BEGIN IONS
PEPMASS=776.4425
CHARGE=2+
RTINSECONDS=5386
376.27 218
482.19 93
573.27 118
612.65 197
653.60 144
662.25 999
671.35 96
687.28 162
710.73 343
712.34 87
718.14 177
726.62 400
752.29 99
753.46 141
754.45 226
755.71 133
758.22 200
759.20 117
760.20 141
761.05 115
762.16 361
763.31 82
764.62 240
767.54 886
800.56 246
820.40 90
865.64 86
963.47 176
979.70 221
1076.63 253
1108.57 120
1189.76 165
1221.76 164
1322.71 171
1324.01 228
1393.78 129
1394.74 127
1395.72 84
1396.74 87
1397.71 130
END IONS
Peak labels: 767.54 (p-H2O++), 1076.63 (b7), 800.56 (b5), 979.70 (y8), 963.47 (b6), 1189.76 (b8), 1221.76 (y10), 1108.57 (y9), 573.27 (b3), 865.64 (y7)
Interpretation: [TMT6plex]-TLENLYLLMGR (prob. 99%)
Modified residues: a TMT 6/10/11-plex tag on the N-terminus
Molecular formula: C67[13C]4H119N16[15N]O19S
Calculated mass: 1550.8693 Da
Mass error: +0.7 ppm
Share of listed intensity explained: 30%
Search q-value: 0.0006
Source protein: Elongation factor-like GTPase 1 (Efl1, Q8C0D5)
Taxon: Mus musculus
Observed mass: 1550.870 Da

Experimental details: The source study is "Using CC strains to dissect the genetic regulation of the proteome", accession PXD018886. Sample from Mus musculus. Sample conditions: material: liver; strain: Collaborative Cross inbred strains (mixed); mixed: 10 Collaborative Cross mice of both sexes plus pooled reference channel. Cleaved with trypsin. Setup: Orbitrap Fusion Lumos, CID. Fragment m/z values are accurate only to about 0.5.